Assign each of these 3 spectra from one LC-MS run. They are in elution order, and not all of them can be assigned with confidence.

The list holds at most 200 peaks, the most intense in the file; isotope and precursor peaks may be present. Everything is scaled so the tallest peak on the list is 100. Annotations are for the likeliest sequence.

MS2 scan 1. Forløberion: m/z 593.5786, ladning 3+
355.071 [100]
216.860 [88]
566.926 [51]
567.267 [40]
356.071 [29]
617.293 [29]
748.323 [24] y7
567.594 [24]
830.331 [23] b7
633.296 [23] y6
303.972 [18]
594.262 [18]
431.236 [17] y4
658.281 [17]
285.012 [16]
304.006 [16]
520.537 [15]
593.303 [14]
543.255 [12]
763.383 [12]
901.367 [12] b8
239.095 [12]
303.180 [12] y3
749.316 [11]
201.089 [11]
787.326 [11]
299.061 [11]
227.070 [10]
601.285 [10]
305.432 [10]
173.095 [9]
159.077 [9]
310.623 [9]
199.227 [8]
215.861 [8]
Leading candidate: DDQRDAEAEDSDQAGR with an M+1 precursor 90%
Molecular formula: C66H104N24O34; Explained intensity: 15%; Bonds covered: 6 of 15; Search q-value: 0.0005; Protein match: Pre-mRNA-splicing factor ATP-dependent RNA helicase PRP16 (DHX38, Q17R09); Position in protein: 87-102

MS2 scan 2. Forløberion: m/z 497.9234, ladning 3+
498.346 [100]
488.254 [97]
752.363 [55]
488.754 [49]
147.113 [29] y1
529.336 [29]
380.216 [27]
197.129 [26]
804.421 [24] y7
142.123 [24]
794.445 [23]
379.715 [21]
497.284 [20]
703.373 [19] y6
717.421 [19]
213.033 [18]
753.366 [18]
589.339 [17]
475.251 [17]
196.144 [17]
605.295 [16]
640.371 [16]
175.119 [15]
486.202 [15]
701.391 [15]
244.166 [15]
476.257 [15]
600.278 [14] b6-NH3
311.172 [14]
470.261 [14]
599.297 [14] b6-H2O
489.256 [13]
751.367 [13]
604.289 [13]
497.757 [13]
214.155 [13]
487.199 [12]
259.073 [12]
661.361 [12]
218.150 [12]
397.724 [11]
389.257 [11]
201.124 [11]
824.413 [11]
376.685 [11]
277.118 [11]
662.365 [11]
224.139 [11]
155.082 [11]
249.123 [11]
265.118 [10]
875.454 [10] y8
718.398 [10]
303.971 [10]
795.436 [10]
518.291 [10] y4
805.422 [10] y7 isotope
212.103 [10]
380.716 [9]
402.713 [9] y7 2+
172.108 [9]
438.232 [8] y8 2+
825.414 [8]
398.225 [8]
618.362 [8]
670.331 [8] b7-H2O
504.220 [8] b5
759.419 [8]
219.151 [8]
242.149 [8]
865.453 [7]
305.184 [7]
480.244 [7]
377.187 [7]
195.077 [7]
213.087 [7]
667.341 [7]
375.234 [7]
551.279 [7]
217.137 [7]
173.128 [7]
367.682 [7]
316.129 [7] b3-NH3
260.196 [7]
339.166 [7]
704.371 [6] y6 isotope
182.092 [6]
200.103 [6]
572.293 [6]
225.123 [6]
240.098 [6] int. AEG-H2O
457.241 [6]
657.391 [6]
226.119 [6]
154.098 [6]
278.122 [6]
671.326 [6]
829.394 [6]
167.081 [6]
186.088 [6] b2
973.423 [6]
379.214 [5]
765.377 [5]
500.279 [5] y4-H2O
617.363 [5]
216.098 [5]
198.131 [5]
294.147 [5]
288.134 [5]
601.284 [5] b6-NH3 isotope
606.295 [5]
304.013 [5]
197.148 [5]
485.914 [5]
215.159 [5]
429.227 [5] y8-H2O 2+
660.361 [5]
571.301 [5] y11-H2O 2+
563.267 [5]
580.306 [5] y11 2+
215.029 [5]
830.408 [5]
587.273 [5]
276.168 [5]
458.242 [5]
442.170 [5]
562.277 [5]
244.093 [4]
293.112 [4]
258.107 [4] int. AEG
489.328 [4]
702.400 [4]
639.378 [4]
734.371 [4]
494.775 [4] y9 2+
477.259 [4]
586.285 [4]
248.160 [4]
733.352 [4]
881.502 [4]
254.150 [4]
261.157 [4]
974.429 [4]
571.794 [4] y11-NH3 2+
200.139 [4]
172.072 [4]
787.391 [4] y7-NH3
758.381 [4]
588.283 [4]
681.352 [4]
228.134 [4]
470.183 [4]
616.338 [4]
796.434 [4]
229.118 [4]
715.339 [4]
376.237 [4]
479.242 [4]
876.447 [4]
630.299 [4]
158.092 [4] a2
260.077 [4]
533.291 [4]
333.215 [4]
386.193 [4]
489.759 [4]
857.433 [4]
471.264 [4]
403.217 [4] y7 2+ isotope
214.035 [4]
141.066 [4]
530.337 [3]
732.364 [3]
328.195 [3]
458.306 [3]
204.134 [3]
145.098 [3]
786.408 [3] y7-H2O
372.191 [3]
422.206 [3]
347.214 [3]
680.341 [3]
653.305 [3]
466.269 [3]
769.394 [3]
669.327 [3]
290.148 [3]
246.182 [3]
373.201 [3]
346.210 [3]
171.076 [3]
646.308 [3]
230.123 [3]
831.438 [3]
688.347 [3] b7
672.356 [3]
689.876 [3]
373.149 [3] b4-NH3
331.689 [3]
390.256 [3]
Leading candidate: QGFGNIATNAEGK[+57.0215]K 70%

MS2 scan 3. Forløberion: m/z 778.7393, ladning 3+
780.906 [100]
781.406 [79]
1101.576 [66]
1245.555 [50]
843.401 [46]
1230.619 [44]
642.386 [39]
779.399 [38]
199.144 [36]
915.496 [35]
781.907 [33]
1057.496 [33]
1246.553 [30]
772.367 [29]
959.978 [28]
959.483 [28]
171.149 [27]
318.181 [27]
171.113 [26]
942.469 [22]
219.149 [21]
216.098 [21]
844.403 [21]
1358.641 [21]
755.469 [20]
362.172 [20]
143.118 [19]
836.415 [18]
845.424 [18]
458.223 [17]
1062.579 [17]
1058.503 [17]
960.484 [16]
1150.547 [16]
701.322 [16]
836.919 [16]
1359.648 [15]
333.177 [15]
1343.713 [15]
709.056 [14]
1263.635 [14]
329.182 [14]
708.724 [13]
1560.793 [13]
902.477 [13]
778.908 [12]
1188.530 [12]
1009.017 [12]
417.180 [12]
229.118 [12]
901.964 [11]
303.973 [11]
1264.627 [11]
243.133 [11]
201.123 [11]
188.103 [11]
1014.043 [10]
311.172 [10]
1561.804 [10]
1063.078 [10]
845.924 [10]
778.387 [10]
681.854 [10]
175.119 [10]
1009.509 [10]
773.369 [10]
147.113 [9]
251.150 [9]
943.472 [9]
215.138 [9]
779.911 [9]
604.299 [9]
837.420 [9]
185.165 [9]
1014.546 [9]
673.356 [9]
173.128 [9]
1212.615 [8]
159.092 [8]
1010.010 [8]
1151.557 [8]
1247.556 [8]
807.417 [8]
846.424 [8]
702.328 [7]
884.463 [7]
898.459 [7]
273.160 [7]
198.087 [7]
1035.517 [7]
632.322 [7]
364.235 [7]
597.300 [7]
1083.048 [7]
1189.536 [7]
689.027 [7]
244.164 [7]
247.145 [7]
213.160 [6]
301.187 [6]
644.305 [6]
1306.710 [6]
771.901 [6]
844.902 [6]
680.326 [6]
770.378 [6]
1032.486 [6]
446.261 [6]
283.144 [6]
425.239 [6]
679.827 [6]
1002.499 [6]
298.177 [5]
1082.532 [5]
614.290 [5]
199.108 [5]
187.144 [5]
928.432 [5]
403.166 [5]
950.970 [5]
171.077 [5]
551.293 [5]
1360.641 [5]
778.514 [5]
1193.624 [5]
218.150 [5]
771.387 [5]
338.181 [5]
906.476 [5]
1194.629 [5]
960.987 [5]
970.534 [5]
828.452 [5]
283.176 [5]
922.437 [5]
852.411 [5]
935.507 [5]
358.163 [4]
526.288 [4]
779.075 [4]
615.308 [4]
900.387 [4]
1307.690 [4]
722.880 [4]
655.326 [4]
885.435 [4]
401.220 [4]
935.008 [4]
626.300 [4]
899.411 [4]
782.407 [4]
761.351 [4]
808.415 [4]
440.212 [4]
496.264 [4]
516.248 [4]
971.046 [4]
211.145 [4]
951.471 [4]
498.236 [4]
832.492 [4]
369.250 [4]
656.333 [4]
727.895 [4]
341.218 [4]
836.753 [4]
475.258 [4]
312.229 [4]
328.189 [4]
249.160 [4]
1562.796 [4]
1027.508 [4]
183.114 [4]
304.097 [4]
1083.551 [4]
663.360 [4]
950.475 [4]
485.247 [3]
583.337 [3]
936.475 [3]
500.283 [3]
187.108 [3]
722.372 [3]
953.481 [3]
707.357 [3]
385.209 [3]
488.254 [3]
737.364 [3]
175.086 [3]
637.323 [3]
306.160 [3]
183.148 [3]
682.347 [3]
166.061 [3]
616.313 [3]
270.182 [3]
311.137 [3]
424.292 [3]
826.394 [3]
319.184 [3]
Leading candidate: unassigned

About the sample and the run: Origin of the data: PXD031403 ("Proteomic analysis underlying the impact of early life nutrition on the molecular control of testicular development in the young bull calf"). The analysed material came from Bos taurus. Recorded for this sample: material: testes parenchyma. The peptides result from digestion with trypsin. Acquisition: HCD on Q Exactive.